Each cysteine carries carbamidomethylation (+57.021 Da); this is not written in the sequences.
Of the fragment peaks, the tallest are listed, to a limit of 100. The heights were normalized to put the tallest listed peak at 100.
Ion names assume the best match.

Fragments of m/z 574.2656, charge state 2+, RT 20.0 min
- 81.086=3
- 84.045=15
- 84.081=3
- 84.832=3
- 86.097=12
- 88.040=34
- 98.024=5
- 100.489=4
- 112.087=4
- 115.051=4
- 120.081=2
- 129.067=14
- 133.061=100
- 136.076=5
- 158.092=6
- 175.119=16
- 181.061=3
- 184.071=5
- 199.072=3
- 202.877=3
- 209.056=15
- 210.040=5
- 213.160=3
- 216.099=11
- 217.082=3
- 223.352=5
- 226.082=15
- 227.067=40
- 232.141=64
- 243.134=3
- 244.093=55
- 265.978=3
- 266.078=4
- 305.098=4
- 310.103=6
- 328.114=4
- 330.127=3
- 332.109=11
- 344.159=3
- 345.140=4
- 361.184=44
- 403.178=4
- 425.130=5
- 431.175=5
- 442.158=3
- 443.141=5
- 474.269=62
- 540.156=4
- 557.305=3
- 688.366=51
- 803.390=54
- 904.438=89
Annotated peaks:
175.12 y1 +R
232.14 y2 +G
361.18 y3 +E
474.27 y4 +I
688.37 y6 +DV
803.39 y7 +D
904.44 y8 +T
244.09 b2 +DQ
345.14 b3 +T
158.09 y1-NH3
344.16 y3-NH3
226.08 b2-H2O
227.07 b2-NH3
328.11 b3-NH3
442.16 b4-H2O
443.14 b4-NH3
88.04 a1
216.10 a2
199.07 int(TD-H2O)
213.16 int(VI)
217.08 int(TD)
243.13 int(IE)
332.11 int(TDD)
431.18 int(TDDV)
84.05 Imm-E-H2O
86.10 Imm-L/I
112.09 Imm-R-NH3
Hits: {"DQTDDVIEGR": "secure, 99%"}
PTMs: none
Chemical formula: C45H74N14O21
Precursor error: +1.2 ppm
Intensity explained: 74%
Cleavages seen: 7 of 9
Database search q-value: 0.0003
Source protein: Curved DNA-binding protein (SMACR_01860, A0A8S8ZYR5)
Species: Sordaria macrospora
Measured neutral mass: 1146.517 Da

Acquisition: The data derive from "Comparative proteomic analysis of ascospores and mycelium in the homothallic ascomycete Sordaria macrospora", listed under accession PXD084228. The analysed material came from Sordaria macrospora. Sample conditions: genotype: wild type; medium: SWG medium. The protease used was trypsin. The fragmentation method was HCD, and the measurements were made on Q Exactive HF.